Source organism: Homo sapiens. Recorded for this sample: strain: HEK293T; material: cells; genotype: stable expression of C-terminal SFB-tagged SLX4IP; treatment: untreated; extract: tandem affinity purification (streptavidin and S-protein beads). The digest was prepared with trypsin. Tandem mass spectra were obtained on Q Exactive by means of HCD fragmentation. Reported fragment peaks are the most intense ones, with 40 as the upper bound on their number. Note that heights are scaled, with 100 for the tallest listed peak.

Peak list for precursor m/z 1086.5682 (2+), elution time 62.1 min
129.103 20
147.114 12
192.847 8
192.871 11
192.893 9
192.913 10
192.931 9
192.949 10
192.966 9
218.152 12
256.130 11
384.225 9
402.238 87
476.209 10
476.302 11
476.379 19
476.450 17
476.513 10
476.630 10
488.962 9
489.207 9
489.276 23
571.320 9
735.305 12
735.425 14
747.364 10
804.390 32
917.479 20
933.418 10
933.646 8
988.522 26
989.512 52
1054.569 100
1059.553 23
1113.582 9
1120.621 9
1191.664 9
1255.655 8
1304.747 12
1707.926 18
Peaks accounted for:
y1-H2O: 129.10
y1: 147.11
y2: 218.15
internal PSA: 256.13
y4-H2O: 384.23
y4: 402.24
y5: 489.28
y8: 747.36
y9: 804.39
y10: 917.48
y11: 988.52
parent-CH4SO 2+: 1054.57
y12: 1059.55
b9: 1113.58
b10-CH4SO: 1120.62
b11-CH4SO: 1191.66
b11: 1255.66
b12-CH4SO: 1304.75
First choice: M[Oxidation]RYVASYLLAALGGNSSPSAK
ID confidence: 90%
Chemical formula: C95H154N26O30S; Calculated mass: 2171.1045 Da; Precursor error: +8.0 ppm; Matched intensity: 60%; Bonds covered: 9 of 20; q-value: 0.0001; Protein match: Large ribosomal subunit protein P2 (RPLP2, P05387); Protein's organism: Homo sapiens; Neutral mass: 2171.122 Da